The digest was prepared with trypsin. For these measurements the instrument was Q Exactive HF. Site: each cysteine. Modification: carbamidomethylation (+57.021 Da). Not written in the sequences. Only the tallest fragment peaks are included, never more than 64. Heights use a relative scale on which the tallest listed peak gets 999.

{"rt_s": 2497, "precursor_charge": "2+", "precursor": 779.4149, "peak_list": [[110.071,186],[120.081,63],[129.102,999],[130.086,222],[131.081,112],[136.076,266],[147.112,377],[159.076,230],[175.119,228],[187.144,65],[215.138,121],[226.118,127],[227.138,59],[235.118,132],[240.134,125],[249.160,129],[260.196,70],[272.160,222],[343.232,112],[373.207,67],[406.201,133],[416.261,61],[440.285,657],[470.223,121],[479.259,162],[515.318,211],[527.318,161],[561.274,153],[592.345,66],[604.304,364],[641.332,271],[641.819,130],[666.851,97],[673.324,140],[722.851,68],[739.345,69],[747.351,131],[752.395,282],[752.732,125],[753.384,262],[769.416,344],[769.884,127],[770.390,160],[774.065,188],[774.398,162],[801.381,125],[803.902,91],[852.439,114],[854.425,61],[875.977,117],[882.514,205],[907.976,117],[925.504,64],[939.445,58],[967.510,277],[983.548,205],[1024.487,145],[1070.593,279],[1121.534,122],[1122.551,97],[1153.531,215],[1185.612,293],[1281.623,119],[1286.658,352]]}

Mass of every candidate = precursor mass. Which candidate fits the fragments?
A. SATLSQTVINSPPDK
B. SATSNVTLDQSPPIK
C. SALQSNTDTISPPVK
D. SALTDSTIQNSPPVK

SALTDSTIQNSPPVK, listed as D. How many b and y ions does each candidate match? 5 for A, 4 for B, 8 for C and 12 for D.

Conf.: high, 90%
Labelled peaks:
- y1+ +K, 147.11
- y3+ +PV, 343.23
- y4+ +P, 440.29
- y5+ +S, 527.32
- y7+ +QN, 769.42
- y9+ +TI, 983.55
- y10+ +S, 1070.59
- y11+ +D, 1185.61
- y12+ +T, 1286.66
- b2+ +SA, 159.08
- b3+ +L, 272.16
- b4+ +T, 373.21
- y1-H2O+, 129.10
- y1-NH3+, 130.09
- y7-NH3+, 752.40
- b5-H2O+, 470.22
- a2+, 131.08